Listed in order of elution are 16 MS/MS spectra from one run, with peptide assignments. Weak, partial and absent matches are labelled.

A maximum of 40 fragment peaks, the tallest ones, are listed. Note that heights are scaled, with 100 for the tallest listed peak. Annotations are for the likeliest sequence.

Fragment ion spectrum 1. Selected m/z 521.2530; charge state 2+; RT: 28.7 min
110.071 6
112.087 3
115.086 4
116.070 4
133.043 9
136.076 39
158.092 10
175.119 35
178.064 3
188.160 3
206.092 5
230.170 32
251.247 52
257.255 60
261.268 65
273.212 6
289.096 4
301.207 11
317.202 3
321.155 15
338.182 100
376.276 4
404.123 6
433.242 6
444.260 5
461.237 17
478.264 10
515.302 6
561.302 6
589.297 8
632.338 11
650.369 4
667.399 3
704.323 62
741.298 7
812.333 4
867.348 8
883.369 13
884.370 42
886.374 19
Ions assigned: nothing assigned
Possible sequences: no peptide assigned

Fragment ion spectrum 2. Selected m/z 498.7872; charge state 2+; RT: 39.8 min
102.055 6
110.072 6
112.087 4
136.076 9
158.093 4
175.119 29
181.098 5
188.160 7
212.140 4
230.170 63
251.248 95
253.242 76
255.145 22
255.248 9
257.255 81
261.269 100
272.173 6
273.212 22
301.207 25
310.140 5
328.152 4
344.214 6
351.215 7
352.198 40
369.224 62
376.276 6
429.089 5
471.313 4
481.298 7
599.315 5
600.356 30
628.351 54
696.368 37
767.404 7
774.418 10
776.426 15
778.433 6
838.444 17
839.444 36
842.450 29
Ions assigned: 175.12 (y1), 272.17 (y2), 369.22 (y3), 599.32 (y5), 696.37 (y6), 301.21 (b1), 628.35 (b4), 158.09 (y1-17), 255.15 (y2-17), 351.22 (y3-18), 352.20 (y3-17), 481.30 (b3-18), 273.21 (a1), 471.31 (a3), 600.36 (a4), 310.14 (int. PTE-18), 328.15 (int. PTE), 102.06 (immonium E), 112.09 (immonium R-17), 230.17 (tag ion)
Possible sequences:
* [+229.1629]-APTEPPR (confidence 85%)
Molecular formula: C41[13C]4H74N11[15N]O13; Calculated monoisotopic mass: 995.5603 Da; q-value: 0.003

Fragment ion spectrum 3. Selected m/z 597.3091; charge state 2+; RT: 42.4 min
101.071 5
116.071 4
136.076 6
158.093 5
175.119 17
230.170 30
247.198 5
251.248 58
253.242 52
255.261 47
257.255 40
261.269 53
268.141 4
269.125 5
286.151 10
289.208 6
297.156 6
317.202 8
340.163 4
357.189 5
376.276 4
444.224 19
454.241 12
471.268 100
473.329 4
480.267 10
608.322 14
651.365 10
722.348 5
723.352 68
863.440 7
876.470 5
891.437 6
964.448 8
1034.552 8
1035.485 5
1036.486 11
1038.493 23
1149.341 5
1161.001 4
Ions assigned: 175.12 (y1), 471.27 (y4), 317.20 (b1), 480.27 (b2), 608.32 (b3), 723.35 (b4), 891.44 (b6), 158.09 (y1-17), 286.15 (y2-17), 357.19 (y3-17), 454.24 (y4-17), 289.21 (a1), 297.16 (int. PAQ), 101.07 (immonium Q), 136.08 (immonium Y), 230.17 (tag ion)
Possible sequences:
* [+229.1629]-SYQDPAQR (confidence 90%)
Molecular formula: C48[13C]4H81N14[15N]O17; Calculated monoisotopic mass: 1192.6039 Da; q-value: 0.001

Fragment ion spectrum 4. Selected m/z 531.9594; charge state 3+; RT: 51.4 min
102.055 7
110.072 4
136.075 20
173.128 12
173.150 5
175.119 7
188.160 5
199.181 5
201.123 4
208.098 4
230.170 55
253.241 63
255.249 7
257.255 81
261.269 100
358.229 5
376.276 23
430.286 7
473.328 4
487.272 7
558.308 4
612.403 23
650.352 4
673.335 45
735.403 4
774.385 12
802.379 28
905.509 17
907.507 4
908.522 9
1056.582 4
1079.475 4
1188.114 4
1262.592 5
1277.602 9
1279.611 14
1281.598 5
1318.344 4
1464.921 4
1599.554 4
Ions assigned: 376.28 (y1), 358.23 (b1), 487.27 (b2), 558.31 (b3), 673.34 (b4), 802.38 (b5), 612.40 (y3-17), 774.39 (a5), 102.06 (immonium E), 136.08 (immonium Y), 230.17 (tag ion)
Possible sequences:
* [+229.1629]-QEADEYPRK[+229.1629] (confidence 95%)
Molecular formula: C64[13C]8H114N16[15N]2O22; Calculated monoisotopic mass: 1592.8564 Da; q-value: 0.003

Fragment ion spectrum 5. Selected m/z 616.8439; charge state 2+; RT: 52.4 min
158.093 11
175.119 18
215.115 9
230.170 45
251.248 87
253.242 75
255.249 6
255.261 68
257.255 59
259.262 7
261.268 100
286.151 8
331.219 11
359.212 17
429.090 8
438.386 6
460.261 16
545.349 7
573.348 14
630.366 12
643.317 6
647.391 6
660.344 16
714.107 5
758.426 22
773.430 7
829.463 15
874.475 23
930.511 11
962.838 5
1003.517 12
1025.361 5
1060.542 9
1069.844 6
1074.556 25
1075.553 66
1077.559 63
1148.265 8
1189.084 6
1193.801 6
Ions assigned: 175.12 (y1), 660.34 (y7), 773.43 (y8), 874.48 (y9), 359.21 (b1), 460.26 (b2), 573.35 (b3), 630.37 (b4), 758.43 (b5), 829.46 (b6), 930.51 (b7), 158.09 (y1-17), 215.12 (y2-17), 286.15 (y3-17), 643.32 (y7-17), 331.22 (a1), 545.35 (a3), 230.17 (tag ion)
Possible sequences:
* [+229.1629]-ETIGQATAGR (confidence 99%)
Molecular formula: C48[13C]4H90N15[15N]O18; Calculated monoisotopic mass: 1231.6724 Da; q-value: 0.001

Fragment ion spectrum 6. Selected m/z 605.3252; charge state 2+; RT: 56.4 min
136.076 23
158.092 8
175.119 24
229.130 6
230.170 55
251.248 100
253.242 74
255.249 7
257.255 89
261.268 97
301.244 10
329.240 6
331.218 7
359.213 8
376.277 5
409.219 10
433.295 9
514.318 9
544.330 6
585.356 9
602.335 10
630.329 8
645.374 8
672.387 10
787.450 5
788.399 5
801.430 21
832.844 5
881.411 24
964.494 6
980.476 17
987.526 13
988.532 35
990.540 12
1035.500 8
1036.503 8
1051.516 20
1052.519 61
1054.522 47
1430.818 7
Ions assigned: 175.12 (y1), 409.22 (y3), 881.41 (y8), 329.24 (b1), 514.32 (b3), 585.36 (b4), 672.39 (b5), 801.43 (b6), 964.49 (b7), 158.09 (y1-17), 229.13 (y2-17), 301.24 (a1), 136.08 (immonium Y), 230.17 (tag ion)
Possible sequences:
* [+229.1629]-VGQASEYAR (confidence 95%)
Molecular formula: C49[13C]4H85N14[15N]O17; Calculated monoisotopic mass: 1208.6352 Da; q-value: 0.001

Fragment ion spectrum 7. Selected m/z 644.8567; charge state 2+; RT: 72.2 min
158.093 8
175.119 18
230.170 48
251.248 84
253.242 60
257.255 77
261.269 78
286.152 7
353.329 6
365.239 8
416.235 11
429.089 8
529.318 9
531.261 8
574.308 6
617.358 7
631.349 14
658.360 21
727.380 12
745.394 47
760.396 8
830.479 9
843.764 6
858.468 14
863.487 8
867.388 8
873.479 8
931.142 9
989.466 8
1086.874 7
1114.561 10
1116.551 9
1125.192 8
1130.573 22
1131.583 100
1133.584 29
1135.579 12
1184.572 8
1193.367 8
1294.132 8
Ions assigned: 175.12 (y1), 631.35 (y5), 760.40 (y6), 873.48 (y7), 416.24 (b2), 529.32 (b3), 658.36 (b4), 745.39 (b5), 858.47 (b6), 158.09 (y1-17), 286.15 (y2-17), 727.38 (b5-18), 830.48 (a6), 230.17 (tag ion)
Possible sequences:
* [+229.1629]-GEIESLQQR (confidence 95%)
Molecular formula: C51[13C]4H94N15[15N]O19; Calculated monoisotopic mass: 1287.6986 Da; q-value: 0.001

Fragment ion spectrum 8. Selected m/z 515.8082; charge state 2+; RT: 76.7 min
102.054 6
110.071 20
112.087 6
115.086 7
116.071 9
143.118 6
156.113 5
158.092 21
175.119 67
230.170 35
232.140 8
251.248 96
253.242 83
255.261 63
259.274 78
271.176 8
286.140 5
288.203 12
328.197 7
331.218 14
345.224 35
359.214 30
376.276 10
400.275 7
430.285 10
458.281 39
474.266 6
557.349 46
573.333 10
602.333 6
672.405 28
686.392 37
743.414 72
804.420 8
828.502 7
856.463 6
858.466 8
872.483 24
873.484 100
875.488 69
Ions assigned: 175.12 (y1), 288.20 (y2), 345.22 (y3), 474.27 (y4), 573.33 (y5), 672.41 (y6), 359.21 (b1), 458.28 (b2), 557.35 (b3), 686.39 (b4), 743.41 (b5), 158.09 (y1-17), 271.18 (y2-17), 328.20 (y3-17), 331.22 (a1), 430.29 (a2), 286.14 (int. VEG), 102.05 (immonium E), 112.09 (immonium R-17), 230.17 (tag ion)
Possible sequences:
* [+229.1629]-EVVEGLR (confidence 95%)
Molecular formula: C42[13C]4H80N11[15N]O14; Calculated monoisotopic mass: 1029.6021 Da; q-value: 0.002

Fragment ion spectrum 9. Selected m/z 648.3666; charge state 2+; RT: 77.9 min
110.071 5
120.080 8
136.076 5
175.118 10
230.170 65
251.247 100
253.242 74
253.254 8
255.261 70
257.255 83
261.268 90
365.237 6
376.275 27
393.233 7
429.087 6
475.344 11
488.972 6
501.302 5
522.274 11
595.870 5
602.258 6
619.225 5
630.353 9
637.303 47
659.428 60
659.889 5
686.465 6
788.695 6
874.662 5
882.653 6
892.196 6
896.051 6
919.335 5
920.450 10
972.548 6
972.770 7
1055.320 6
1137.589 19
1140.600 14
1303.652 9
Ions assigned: 376.28 (y1), 475.34 (y2), 659.43 (y4), 393.23 (b1), 522.27 (b2), 637.30 (b3), 920.45 (b6), 365.24 (a1), 136.08 (immonium Y), 230.17 (tag ion)
Possible sequences:
* [+229.1629]-YEDPSVK[+229.1629] (confidence 60%)

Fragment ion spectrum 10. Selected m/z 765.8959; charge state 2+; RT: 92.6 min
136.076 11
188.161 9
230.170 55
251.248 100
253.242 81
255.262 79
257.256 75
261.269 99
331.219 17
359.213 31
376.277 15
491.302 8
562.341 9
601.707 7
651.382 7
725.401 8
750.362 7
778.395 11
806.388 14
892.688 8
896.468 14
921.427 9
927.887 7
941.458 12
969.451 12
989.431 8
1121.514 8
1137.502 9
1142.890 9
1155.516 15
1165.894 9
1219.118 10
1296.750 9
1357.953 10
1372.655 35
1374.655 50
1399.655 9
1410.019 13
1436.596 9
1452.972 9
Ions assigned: 376.28 (y1), 491.30 (y2), 562.34 (y3), 725.40 (y4), 896.47 (y6), 359.21 (b1), 806.39 (b5), 969.45 (b6), 1155.52 (b8), 1137.50 (b8-18), 331.22 (a1), 778.40 (a5), 941.46 (a6), 136.08 (immonium Y), 230.17 (tag ion)
Possible sequences:
* [+229.1629]-EFEGNYADK[+229.1629] (confidence 95%)
Molecular formula: C63[13C]8H105N13[15N]2O22; Calculated monoisotopic mass: 1529.7768 Da; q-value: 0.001

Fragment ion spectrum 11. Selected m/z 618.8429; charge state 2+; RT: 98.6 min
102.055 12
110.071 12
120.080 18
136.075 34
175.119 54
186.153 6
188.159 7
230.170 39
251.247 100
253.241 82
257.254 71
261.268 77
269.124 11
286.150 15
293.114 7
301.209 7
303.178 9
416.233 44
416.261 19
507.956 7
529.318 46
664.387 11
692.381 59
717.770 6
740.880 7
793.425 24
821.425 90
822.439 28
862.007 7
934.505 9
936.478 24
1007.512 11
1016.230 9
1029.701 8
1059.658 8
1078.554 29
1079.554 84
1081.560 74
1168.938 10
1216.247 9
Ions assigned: 175.12 (y1), 303.18 (y2), 416.26 (y3), 936.48 (y7), 301.21 (b1), 416.23 (b2), 529.32 (b3), 692.38 (b4), 821.43 (b5), 934.51 (b6), 286.15 (y2-17), 664.39 (a4), 793.43 (a5), 102.06 (immonium E), 136.08 (immonium Y), 230.17 (tag ion)
Possible sequences:
* [+229.1629]-ADLYEIQR (confidence 98%)
Molecular formula: C52[13C]4H90N13[15N]O17; Calculated monoisotopic mass: 1235.6713 Da; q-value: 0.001

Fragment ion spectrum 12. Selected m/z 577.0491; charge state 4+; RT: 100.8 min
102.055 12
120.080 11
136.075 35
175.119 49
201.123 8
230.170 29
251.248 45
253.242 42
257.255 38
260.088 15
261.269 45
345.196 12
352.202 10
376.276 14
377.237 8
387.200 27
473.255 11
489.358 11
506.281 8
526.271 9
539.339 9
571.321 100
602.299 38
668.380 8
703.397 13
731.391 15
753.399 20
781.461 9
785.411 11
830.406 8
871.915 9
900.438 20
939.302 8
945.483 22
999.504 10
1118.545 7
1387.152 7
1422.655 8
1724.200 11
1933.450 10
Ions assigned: 175.12 (y1), 387.20 (y3), 345.20 (b1), 473.26 (b2), 602.30 (b3), 830.41 (b5), 1422.66 (b10), 526.27 (y4-17), 753.40 (y6-17), 999.50 (b15-18(2+)), 102.06 (immonium E), 136.08 (immonium Y), 230.17 (tag ion)
Possible sequences:
* [+229.1629]-DQEVERGESYLNLRPDR (confidence 90%)
Molecular formula: C94[13C]4H158N29[15N]O34; Calculated monoisotopic mass: 2304.1661 Da; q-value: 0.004

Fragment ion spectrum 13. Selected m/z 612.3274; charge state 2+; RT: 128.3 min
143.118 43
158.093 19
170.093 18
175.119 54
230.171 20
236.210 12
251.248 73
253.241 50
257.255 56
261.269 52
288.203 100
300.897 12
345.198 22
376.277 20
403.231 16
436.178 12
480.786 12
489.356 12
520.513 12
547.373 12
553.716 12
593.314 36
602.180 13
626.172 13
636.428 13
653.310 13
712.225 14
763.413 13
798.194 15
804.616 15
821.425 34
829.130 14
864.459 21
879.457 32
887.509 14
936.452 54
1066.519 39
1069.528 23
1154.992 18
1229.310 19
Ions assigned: 175.12 (y1), 288.20 (y2), 403.23 (y3), 879.46 (y7), 345.20 (b1), 593.31 (b3), 821.43 (b5), 936.45 (b6), 158.09 (y1-17), 230.17 (tag ion)
Possible sequences:
* [+229.1629]-DFTIDDIR (confidence 70%)

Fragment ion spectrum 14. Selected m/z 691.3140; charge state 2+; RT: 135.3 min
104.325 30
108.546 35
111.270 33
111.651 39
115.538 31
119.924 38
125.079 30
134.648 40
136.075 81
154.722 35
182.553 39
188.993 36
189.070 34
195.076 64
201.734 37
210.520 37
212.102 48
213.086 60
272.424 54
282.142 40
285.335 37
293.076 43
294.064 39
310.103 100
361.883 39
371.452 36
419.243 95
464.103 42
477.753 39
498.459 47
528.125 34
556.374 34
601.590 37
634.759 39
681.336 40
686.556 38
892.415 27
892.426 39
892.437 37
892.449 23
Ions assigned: nothing assigned
Possible sequences: no confident match

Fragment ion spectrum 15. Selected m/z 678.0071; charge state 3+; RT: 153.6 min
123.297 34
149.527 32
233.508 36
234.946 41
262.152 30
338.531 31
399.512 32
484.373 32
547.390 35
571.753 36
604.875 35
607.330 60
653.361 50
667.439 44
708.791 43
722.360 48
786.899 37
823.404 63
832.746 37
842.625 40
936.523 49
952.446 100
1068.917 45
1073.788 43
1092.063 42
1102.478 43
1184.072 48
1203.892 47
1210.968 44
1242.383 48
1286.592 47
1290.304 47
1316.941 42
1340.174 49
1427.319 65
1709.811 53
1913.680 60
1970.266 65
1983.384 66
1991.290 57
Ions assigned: 653.36 (y5), 607.33 (b3), 722.36 (b4), 823.40 (b5), 952.45 (b6)
Possible sequences:
* [+229.1629]-VYDDTEANELTTYIR (confidence 85%)
Molecular formula: C86[13C]4H139N20[15N]O32; Calculated monoisotopic mass: 2031.0000 Da; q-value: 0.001

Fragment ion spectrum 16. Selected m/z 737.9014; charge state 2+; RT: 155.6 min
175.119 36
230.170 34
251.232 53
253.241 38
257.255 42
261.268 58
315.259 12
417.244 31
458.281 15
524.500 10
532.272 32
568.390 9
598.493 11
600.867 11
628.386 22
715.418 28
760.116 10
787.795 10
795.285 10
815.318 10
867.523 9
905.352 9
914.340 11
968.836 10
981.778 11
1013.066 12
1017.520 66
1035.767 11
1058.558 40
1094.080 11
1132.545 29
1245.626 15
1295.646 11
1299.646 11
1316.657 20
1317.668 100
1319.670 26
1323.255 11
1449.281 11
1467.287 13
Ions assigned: 175.12 (y1), 417.24 (y3), 532.27 (y4), 1017.52 (y9), 1132.55 (y10), 458.28 (b2), 628.39 (b4), 715.42 (b5), 1058.56 (b8), 315.26 (a1), 230.17 (tag ion)
Possible sequences:
* [+229.1629]-IDGLSLDDIER (confidence 98%)
Molecular formula: C60[13C]4H108N15[15N]O23; Calculated monoisotopic mass: 1473.7878 Da; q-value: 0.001

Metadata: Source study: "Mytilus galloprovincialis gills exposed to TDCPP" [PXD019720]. This sample is of Mytilus galloprovincialis origin. Conditions of this sample: run type: fraction series; material: gills; mixed conditions: control, solvent control (acetone) and TDCPP 10 µg/L at 7 and 28 days; extract: high pH reversed-phase peptide fraction; fraction: fraction 2. Cleaved with trypsin. MS used: LTQ Orbitrap Elite.